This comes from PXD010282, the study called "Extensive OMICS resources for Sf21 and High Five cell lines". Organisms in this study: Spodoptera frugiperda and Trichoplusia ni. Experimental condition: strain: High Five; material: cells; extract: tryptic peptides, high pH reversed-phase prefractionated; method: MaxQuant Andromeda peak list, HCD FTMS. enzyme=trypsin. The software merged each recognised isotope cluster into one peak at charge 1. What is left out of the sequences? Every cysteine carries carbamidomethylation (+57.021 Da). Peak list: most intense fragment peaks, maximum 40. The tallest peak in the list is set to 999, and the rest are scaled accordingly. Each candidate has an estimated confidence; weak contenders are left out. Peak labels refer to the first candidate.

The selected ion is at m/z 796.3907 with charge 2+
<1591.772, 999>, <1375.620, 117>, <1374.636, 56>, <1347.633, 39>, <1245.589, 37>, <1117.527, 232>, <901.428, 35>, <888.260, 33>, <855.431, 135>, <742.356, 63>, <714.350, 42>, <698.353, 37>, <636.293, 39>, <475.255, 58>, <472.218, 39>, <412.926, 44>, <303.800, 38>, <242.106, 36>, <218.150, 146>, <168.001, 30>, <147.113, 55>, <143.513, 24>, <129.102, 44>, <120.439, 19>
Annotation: y1 +K (147.11), y2 +A (218.15), y5 +AGE (475.26), b4 (472.22), b7 +AQA (742.36), b8 +L (855.43), b10 +FD (1117.53), b12 +AG (1245.59), b13 +E (1374.64), y1-H2O (129.10), y13-NH3 (1347.63), a7 (714.35), precursor (1591.77)
Putative peptide: AREDAQALFDAGEAK, 99%
Modified residues: none
Theoretical neutral mass: 1590.7638 Da
Precursor mass error: +1.9 ppm
Share of listed intensity explained: 81%
Cleavages seen: 7 of 14
Taxon: Trichoplusia ni
Residues the ladder does not order: A1-D4, A5-A7, F9-D10, A11-G12